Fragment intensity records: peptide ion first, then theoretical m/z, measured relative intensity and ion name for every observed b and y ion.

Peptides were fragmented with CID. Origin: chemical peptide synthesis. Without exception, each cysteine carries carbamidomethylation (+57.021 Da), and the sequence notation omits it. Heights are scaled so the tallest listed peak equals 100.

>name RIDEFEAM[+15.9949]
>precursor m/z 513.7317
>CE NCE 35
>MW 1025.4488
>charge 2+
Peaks
166.053 → 42 "y(1)"
237.090 → 52 "y(2)"
270.192 → 2 "b(2)"
366.133 → 10 "y(3)"
385.219 → 14 "b(3)"
395.690 → 3 "b(6)^2"
431.209 → 10 "b(7)^2"
642.244 → 2 "y(5)"
661.330 → 29 "b(5)"
757.271 → 2 "y(6)"
790.373 → 84 "b(6)"
861.410 → 100 "b(7)"

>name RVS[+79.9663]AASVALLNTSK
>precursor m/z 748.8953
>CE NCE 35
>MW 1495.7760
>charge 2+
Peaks
234.145 → 9 "y(2)"
256.177 → 19 "b(2)"
335.193 → 23 "y(3)"
373.724 → 1 "y(7)^2"
376.179 → 1 "b(7)^2"
411.697 → 4 "b(8)^2"
423.175 → 4 "b(3)"
449.235 → 57 "y(4)"
468.239 → 9 "b(9)^2"
494.212 → 10 "b(4)"
502.293 → 3 "y(10)^2"
524.781 → 5 "b(10)^2"
562.320 → 81 "y(5)"
565.249 → 51 "b(5)"
621.310 → 4 "y(12)^2"
632.326 → 32 "b(12)^2"
652.281 → 6 "b(6)"
670.845 → 5 "y(13)^2"
675.404 → 46 "y(6)"
822.387 → 35 "b(8)"
845.509 → 37 "y(8)"
932.541 → 49 "y(9)"
935.471 → 62 "b(9)"
1003.578 → 54 "y(10)"
1048.555 → 57 "b(10)"
1074.615 → 100 "y(11)"
1162.598 → 23 "b(11)"
1241.614 → 33 "y(12)"
1263.646 → 5 "b(12)"
1340.682 → 4 "y(13)"
1350.678 → 6 "b(13)"

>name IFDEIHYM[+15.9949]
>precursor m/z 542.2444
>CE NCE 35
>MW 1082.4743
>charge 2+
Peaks
166.053 → 6 "y(1)"
261.160 → 26 "b(2)"
329.117 → 6 "y(2)"
376.187 → 7 "b(3)"
412.168 → 2 "y(6)^2"
459.721 → 4 "b(7)^2"
466.175 → 15 "y(3)"
485.702 → 9 "y(7)^2"
505.229 → 10 "b(4)"
579.260 → 12 "y(4)"
618.313 → 4 "b(5)"
708.302 → 10 "y(5)"
755.372 → 7 "b(6)"
823.329 → 100 "y(6)"
918.436 → 14 "b(7)"
970.398 → 12 "y(7)"

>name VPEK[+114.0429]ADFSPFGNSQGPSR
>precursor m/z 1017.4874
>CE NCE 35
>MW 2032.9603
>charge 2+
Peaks
326.171 → 1 "b(3)"
359.204 → 3 "y(3)"
416.225 → 11 "y(4)"
544.284 → 4 "y(5)"
568.309 → 10 "b(4)"
631.316 → 15 "y(6)"
639.346 → 15 "b(5)"
640.805 → 3 "y(12)^2"
645.312 → 1 "b(11)^2"
745.359 → 7 "y(7)"
754.373 → 29 "b(6)"
802.380 → 31 "y(8)"
854.906 → 18 "y(15)^2"
886.916 → 1 "b(16)^2"
901.441 → 36 "b(7)"
919.427 → 8 "y(16)^2"
949.449 → 5 "y(9)"
967.953 → 50 "y(17)^2"
988.473 → 49 "b(8)"
1046.501 → 100 "y(10)"
1085.526 → 2 "b(9)"
1133.533 → 62 "y(11)"
1232.595 → 10 "b(10)"
1280.602 → 50 "y(12)"
1289.616 → 4 "b(11)"
1395.629 → 37 "y(13)"
1403.659 → 8 "b(12)"
1466.666 → 32 "y(14)"
1490.691 → 4 "b(13)"
1618.750 → 7 "b(14)"
1675.771 → 4 "b(15)"
1708.804 → 3 "y(15)"
1837.846 → 4 "y(16)"
1859.856 → 2 "b(17)"

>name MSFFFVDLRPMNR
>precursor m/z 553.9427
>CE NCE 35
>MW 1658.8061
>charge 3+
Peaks
219.080 → 7 "b(2)"
337.182 → 1 "y(5)^2"
366.148 → 5 "b(3)"
393.724 → 39 "y(6)^2"
451.237 → 5 "y(7)^2"
500.771 → 12 "y(8)^2"
513.217 → 5 "b(4)"
517.255 → 7 "y(4)"
572.286 → 6 "b(9)^2"
574.306 → 40 "y(9)^2"
647.840 → 32 "y(10)^2"
660.285 → 2 "b(5)"
721.374 → 100 "y(11)^2"
759.353 → 1 "b(6)"
764.890 → 90 "y(12)^2"
786.440 → 1 "y(6)"
874.380 → 5 "b(7)"

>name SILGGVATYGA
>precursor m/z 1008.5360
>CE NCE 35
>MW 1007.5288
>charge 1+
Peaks
482.225 → 11 "y(5)"
527.319 → 11 "b(6)"
581.293 → 5 "y(6)"
598.356 → 16 "b(7)"
638.314 → 5 "y(7)"
695.336 → 19 "y(8)"
699.404 → 22 "b(8)"
808.420 → 38 "y(9)"
862.467 → 62 "b(9)"
919.488 → 100 "b(10)"
921.504 → 5 "y(10)"

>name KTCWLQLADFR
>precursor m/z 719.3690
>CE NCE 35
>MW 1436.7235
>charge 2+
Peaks
322.187 → 90 "y(2)"
390.181 → 2 "b(3)"
437.214 → 4 "y(3)"
508.251 → 7 "y(4)"
558.779 → 2 "b(9)^2"
576.260 → 3 "b(4)"
604.798 → 2 "y(9)^2"
621.336 → 13 "y(5)"
655.322 → 6 "y(10)^2"
689.344 → 18 "b(5)"
749.394 → 16 "y(6)"
817.403 → 4 "b(6)"
862.478 → 19 "y(7)"
930.487 → 7 "b(7)"
1001.524 → 6 "b(8)"
1048.557 → 14 "y(8)"
1116.551 → 100 "b(9)"
1208.588 → 17 "y(9)"
1263.619 → 2 "b(10)"
1309.636 → 20 "y(10)"